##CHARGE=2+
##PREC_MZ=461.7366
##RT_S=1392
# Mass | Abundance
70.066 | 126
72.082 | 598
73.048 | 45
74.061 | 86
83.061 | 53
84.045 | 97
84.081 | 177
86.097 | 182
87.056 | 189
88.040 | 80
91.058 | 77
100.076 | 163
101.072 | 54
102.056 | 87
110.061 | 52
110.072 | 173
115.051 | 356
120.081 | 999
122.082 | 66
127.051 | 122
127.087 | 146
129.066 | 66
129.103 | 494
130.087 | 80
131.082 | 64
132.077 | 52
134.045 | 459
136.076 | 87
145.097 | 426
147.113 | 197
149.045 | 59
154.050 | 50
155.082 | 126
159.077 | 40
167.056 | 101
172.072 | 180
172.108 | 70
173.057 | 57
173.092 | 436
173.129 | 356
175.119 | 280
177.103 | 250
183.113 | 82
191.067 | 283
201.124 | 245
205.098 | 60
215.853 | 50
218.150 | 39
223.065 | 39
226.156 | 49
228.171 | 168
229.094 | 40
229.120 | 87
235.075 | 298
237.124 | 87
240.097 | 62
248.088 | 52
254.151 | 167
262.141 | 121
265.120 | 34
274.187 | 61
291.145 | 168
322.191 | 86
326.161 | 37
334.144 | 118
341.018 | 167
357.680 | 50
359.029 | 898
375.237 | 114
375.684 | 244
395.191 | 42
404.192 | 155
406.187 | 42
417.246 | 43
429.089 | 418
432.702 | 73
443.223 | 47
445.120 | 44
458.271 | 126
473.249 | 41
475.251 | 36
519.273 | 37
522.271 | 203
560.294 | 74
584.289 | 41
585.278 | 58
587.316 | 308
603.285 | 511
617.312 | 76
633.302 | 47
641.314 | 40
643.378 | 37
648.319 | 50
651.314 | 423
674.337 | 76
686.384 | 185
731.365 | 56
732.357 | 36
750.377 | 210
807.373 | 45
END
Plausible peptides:
1. ATVEM(ox)TVR	very strong
Modifications: oxidation on M5
Molecular formula: C37H67N11O14S
Monoisotopic mass: 921.4590 Da
Precursor error: -0.3 ppm
Matched intensity: 26%
Cleavages seen: 6 of 7
From protein: peptidylprolyl isomerase (Esi_0201_0031, D8LI28)
Location: 210-217
Species: Ectocarpus siliculosus
Fragment annotation:
| m/z | ion |
|---|---|
| 72.08 | Imm-V |
| 173.09 | b2+ |
| 145.10 | a2+ |
| 651.31 | y5+ |
| 587.32 | y5-CH4SO+ |
| 175.12 | y1+ |
| 750.38 | y6+ |
| 522.27 | y4+ |
| 686.38 | y6-CH4SO+ |
| 254.15 | b3-H2O+ |
| 155.08 | b2-H2O+ |
| 458.27 | y4-CH4SO+ |
| 375.24 | y3+ |
| 84.05 | Imm-E-H2O |
| 102.06 | Imm-E |
| 74.06 | Imm-T |
| 274.19 | y2+ |
| 633.30 | y5-H2O+ |
| 326.16 | y5++ |

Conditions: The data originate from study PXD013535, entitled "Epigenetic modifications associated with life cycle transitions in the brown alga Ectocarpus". This sample is of Ectocarpus siliculosus origin. Sample details: strain: Ec32; material: histones from isolated nuclei; extract: acid-extracted histones, SDS-PAGE gel band, protease digest. Digestion enzyme: trypsin. Peptides were fragmented with HCD and the spectra were recorded on Q Exactive HF-X.